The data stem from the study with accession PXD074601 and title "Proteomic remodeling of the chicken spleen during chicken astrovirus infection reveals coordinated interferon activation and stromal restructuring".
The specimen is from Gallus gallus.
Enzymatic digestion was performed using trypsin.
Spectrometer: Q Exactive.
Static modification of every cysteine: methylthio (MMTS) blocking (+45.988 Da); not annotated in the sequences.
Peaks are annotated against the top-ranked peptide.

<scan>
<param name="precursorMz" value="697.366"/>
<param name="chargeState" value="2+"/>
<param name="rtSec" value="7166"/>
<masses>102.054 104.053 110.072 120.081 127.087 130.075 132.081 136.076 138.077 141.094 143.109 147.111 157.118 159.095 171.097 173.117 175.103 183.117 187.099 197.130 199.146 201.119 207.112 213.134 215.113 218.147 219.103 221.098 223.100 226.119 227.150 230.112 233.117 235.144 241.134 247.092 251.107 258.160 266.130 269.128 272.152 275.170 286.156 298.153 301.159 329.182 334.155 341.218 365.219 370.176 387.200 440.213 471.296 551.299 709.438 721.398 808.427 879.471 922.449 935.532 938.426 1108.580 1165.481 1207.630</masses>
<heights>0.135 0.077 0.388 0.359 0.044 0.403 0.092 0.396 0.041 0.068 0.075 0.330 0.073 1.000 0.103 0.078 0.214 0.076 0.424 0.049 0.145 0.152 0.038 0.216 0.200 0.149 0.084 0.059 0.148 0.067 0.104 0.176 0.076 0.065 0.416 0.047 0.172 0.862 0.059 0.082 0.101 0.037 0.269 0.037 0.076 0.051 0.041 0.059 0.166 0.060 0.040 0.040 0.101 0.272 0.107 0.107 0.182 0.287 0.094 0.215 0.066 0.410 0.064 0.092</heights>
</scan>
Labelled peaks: 120.081 imm(F), 147.111 y1, 201.119 y2-NH3, 218.147 y2, 258.160 a2, 286.156 b2, 329.182 VTQ internal, 365.219 y3, 387.200 b3, 551.299 y4, 721.398 y6, 808.427 y7, 879.471 y8, 1108.580 y10, 1207.630 y11
Proposed peptide: WVTQASGIWFAK (confidence 99%)
Modifications: none
Observed mass: 1392.717 Da
Residues the ladder does not order: G7-I8